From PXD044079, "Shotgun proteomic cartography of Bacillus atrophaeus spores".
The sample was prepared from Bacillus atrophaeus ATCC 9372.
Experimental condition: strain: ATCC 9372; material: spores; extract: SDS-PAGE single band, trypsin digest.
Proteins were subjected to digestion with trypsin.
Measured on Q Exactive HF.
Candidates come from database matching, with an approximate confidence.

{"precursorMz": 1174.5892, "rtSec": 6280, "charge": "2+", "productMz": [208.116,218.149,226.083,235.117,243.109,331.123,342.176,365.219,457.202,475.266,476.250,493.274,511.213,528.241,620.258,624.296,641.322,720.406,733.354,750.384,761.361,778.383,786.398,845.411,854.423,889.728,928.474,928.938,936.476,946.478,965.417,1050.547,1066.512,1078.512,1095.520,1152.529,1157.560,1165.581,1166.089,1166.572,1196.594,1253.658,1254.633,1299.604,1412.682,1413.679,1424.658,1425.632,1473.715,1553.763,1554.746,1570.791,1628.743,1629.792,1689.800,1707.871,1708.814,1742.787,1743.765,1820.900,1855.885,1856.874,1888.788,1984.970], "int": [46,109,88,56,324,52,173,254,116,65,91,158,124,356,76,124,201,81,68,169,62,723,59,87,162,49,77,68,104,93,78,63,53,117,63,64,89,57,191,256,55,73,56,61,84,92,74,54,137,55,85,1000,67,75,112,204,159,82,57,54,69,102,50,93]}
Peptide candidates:
  NQVDAIHPGYGFLSENIQFAK 99%
Molecular formula: C107H158N28O32 | Calculated monoisotopic mass: 2347.1597 Da | Bonds covered: 16 of 20 | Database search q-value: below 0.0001 | From protein: Pyruvate carboxylase (BATR1942_05205, A0ABM5LVT0) | Location: 79-99 | Taxon: Bacillus atrophaeus
Assignments: y2 = 218.15, y3 = 365.22, y4 = 493.27, y6 = 720.41, y8 = 936.48, y11 = 1253.66, y13 = 1473.72, y14 = 1570.79, y15 = 1707.87, y15^2 = 854.42, y16 = 1820.90, y17^2 = 946.48, b2 = 243.11, b3 = 342.18, b4 = 457.20, b5 = 528.24, b6 = 641.32, b7 = 778.38, b10 = 1095.52, b11 = 1152.53, b12 = 1299.60, b13 = 1412.68, b15 = 1628.74, b16 = 1742.79, b17 = 1855.89, y4-18 = 475.27, y4-17 = 476.25, y14-17 = 1553.76, y15-18 = 1689.80, y15-18^2 = 845.41, b2-17 = 226.08, b5-17 = 511.21, b6-17 = 624.30, b7-17 = 761.36, b10-17 = 1078.51, a7 = 750.38, p-18^2 = 1165.58, p-17^2 = 1166.09, internal HP = 235.12, internal SEN = 331.12, b13+i = 1413.68, b17+i = 1856.87